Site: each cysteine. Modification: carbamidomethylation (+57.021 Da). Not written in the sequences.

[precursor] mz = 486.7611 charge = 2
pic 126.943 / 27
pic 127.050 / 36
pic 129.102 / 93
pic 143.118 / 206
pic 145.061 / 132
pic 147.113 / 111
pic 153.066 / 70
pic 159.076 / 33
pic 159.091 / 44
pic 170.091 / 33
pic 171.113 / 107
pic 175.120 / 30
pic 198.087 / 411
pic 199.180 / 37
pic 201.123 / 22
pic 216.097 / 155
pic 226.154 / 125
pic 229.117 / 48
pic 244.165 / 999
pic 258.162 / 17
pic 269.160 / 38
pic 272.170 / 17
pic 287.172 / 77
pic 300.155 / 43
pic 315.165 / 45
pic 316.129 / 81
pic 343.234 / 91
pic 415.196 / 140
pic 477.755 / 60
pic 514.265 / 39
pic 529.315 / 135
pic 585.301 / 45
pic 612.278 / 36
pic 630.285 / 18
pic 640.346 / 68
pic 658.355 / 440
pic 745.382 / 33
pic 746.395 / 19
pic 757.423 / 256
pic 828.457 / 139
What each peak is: 147.113: y(1) +K; 244.165: y(2) +P; 343.234: y(3) +V; 529.315: y(4) +W; 658.355: y(5) +E; 757.423: y(6) +V; 828.457: y(7) +A; 145.061: b(2) +GS; 216.097: b(3) +A; 315.165: b(4) +V; 630.285: b(6) +EW; 129.102: y(1)-H2O; 226.154: y(2)-H2O; 640.346: y(5)-H2O; 127.050: b(2)-H2O; 198.087: b(3)-H2O; 612.278: b(6)-H2O; 287.172: a(4); 477.755: precursor-H2O++; 143.118: internal AV-CO; 159.076: internal SA; 171.113: internal AV; 201.123: internal VE-CO; 229.117: internal VE; 300.155: internal AVE; 316.129: internal EW; 415.196: internal VEW; 514.265: internal VEWV; 159.091: imm(W)
Assignment: GSAVEWVPK
Confidence: 99%
Modified residues: none; Elemental formula: C45H69N11O13; Matched intensity: 92%; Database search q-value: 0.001

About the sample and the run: Proteins were subjected to digestion with trypsin. Fragmentation was carried out by HCD.